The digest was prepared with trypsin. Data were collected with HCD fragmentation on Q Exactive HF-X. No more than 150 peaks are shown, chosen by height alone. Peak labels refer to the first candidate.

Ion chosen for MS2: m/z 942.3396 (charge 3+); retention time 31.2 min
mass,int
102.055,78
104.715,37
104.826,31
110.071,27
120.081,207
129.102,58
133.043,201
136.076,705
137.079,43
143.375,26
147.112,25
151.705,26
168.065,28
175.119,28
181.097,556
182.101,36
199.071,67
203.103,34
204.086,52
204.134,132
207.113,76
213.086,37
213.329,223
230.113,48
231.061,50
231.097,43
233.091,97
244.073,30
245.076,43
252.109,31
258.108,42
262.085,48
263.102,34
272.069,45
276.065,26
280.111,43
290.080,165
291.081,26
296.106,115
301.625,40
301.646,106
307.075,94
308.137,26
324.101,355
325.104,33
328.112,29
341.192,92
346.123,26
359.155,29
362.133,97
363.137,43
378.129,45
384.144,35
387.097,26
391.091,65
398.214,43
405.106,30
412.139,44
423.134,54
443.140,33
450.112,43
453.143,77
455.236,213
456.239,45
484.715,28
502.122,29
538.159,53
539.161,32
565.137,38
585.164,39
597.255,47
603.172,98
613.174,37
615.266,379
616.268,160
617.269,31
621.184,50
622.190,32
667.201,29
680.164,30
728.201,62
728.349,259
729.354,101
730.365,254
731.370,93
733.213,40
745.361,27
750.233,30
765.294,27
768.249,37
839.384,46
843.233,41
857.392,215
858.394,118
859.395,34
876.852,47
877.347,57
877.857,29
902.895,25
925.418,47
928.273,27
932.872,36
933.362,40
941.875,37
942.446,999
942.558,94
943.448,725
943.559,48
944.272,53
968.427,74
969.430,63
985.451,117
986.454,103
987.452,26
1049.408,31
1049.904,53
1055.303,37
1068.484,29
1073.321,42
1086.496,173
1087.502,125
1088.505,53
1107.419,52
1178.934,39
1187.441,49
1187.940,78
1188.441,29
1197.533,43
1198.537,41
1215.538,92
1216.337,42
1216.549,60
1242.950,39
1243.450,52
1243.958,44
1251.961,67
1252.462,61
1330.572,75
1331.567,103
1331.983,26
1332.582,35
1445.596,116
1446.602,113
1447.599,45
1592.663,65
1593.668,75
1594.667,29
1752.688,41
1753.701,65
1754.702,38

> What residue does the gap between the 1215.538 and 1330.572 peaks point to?
Difference 115.034, in line with aspartate (D) (residue mass 115.027).

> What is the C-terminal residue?
Lysine, written K.

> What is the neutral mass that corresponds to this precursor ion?
With 1.00728 as the proton mass, (m/z − 1.00728) × 3 = 2823.997 Da.

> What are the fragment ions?
mz,ion
136.076,Y immonium
615.266,y6
324.101,b2
728.349,y7
857.392,y8
455.236,y5
120.081,F immonium
133.043,C(cam) immonium
1086.496,y10
290.080,internal-C(cam)E
616.268,y6 M+1
204.134,y2
1087.502,y10 M+1
858.394,y8 M+1
985.451,y9
1445.596,y13
296.106,a2
1446.602,y13 M+1
986.454,y9 M+1
1331.567,y12 M+1
729.354,y7 M+1
1215.538,y11
341.192,y3
102.055,E immonium
453.143,b3
1593.668,y14 M+1
1330.572,y12
968.427,y9-NH3
1753.701,y15 M+1
391.091,internal-C(cam)DD
1592.663,y14
969.430,y9-NH3 M+1
728.201,b5
1216.549,y11 M+1
129.102,y1-H2O
877.347,y15^2+ M+1
423.134,internal-C(cam)FD
538.159,internal-C(cam)FDD
1049.904,y18^2+ M+1
944.272,b7
1088.505,y10 M+2
1243.450,y21-NH3^2+ M+1
231.061,internal-DD
262.085,internal-C(cam)E-CO
230.113,internal-TQ
876.852,y15^2+
839.384,y8-H2O
378.129,internal-FDD
456.239,y5 M+1
1447.599,y13 M+2
272.069,internal-C(cam)E-H2O
1243.958,y21-NH3^2+ M+2
412.139,internal-C(cam)GGH
450.112,internal-C(cam)EC(cam)
231.097,internal-TE
245.076,internal-DE
1197.533,y11-H2O
137.079,Y immonium M+1
398.214,y4
1073.321,b8
258.108,internal-QE
1198.537,y11-H2O M+1
1752.688,y15
843.233,b6
1242.950,y21-NH3^2+
565.137,internal-C(cam)EC(cam)D
1754.702,y15 M+2
613.174,b4
1055.303,b8-H2O
213.086,internal-TE-H2O
203.103,internal-TE-CO
859.395,y8 M+2
263.102,internal-FD
325.104,b2 M+1
539.161,internal-C(cam)FDD M+1
617.269,y6 M+2
252.109,internal-GGH
1049.408,y18^2+
405.106,internal-EC(cam)D
1594.667,y14 M+2
1068.484,y10-H2O
328.112,internal-DTE-H2O
359.155,internal-ETQ
484.715,y9-NH3^2+
110.071,H immonium
276.065,internal-C(cam)D
291.081,internal-C(cam)E M+1
987.452,y9 M+2
308.137,y6^2+
346.123,internal-DTE
387.097,internal-EC(cam)D-H2O
147.112,y1

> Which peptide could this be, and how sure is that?
YC(cam)EC(cam)DDTEC(cam)FDDETQEIC(cam)GGHGK (firm, 99%)

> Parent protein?
Integrin beta-like protein 1 (itgbl1, Q5M9B3), residues 171 to 193 (shared; other genes: 1).

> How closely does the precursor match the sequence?
Referenced to the computed m/z of 942.3404, the error is -0.8 ppm.